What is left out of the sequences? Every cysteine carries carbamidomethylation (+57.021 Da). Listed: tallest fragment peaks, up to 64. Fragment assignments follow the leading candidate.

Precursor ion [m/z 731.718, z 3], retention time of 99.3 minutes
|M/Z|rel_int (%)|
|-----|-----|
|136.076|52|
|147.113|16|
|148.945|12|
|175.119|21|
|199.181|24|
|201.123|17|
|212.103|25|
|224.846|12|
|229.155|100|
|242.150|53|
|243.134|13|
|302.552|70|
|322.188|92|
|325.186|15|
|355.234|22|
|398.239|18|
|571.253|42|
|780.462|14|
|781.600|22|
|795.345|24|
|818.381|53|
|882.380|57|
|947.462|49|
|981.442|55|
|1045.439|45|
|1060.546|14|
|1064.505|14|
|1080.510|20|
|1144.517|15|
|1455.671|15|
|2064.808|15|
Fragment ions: 175.119 = y1 +R, 322.188 = y2 +F, 795.345 = y7, 882.380 = y8 +S, 1045.439 = y9 +Y, 1144.517 = y10 +V, 242.150 = b2 +IQ, 355.234 = b3 +L, 780.462 = b7, 818.381 = y8-CH4SO, 981.442 = y9-CH4SO, 1080.510 = y10-CH4SO, 325.186 = internal-PNI, 136.076 = imm(Y)
Call: IQLLTPNIGVVYSGM[Oxidation]GPDFR - 0.90
Formula: C99H157N25O29S | Theoretical neutral mass: 2192.1300 Da | Intensity explained: 53% | Cleavages seen: 9 of 19 | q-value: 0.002 | From protein: Proteasome subunit alpha type (KK1_036760, A0A151RH74) | Position in protein: 65-84

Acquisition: Species of origin: Cajanus cajan. Recorded for this sample: material: leaf. Digestion was done with trypsin. The instrument in this experiment was Q Exactive HF.